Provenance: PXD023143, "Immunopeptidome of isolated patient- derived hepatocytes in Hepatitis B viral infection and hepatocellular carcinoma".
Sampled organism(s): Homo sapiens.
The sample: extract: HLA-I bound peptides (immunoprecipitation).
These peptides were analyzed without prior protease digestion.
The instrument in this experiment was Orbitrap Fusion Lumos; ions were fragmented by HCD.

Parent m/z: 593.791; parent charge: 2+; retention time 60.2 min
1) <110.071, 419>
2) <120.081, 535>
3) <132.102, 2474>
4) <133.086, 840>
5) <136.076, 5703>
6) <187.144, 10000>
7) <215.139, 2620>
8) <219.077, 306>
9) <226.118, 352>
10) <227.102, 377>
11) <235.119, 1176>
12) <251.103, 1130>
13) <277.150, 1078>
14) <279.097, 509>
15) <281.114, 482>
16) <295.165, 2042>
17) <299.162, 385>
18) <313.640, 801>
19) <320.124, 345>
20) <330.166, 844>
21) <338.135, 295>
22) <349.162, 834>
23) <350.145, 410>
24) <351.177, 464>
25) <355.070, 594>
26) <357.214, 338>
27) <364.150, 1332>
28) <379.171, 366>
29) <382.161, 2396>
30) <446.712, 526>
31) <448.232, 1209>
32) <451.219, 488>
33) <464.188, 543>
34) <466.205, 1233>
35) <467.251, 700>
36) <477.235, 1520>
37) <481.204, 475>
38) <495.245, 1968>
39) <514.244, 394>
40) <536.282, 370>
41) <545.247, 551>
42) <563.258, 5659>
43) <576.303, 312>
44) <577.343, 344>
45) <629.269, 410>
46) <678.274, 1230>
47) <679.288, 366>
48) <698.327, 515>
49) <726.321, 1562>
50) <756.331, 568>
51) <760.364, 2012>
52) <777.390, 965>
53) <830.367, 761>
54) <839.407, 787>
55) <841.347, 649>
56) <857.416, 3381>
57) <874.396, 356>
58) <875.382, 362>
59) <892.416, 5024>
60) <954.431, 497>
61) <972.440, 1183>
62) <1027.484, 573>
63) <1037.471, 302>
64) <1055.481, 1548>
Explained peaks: 187.144 -> a_2, 136.076 -> Y immonium, 563.258 -> int. PHNVD, 892.416 -> b_8, 857.416 -> y_7, 215.139 -> b_2, 132.102 -> y_1, 295.165 -> y_2, 760.364 -> y_6, 726.321 -> int. PHNVDY, 1055.481 -> b_9, 466.205 -> int. HNVD, 448.232 -> int. PHNV, 972.440 -> y_8, 235.119 -> int. PH, 251.103 -> int. DY-CO, 777.390 -> b_7, 330.166 -> b_3, 349.162 -> int. PHN, 839.407 -> y_7-H2O, 1027.484 -> a_9, 464.188 -> int. DPHN, 446.712 -> b_8²⁺, 279.097 -> int. DY, 954.431 -> y_8-H2O, 351.177 -> int. HNV, 110.071 -> H immonium, 350.145 -> int. DPH, 875.382 -> b_8-NH3, 1037.471 -> b_9-H2O
Hits:
1. TLDPHNVDYL (confidence 0.99)
Theoretical neutral mass: 1185.5666 Da; Protein match: Alkaline phosphatase, tissue-nonspecific isozyme (ALPL, P05186); Location: 277-286; Species: Homo sapiens; Neutral mass: 1185.567 Da; Stretches of unproven order: T1-L2, H5-V7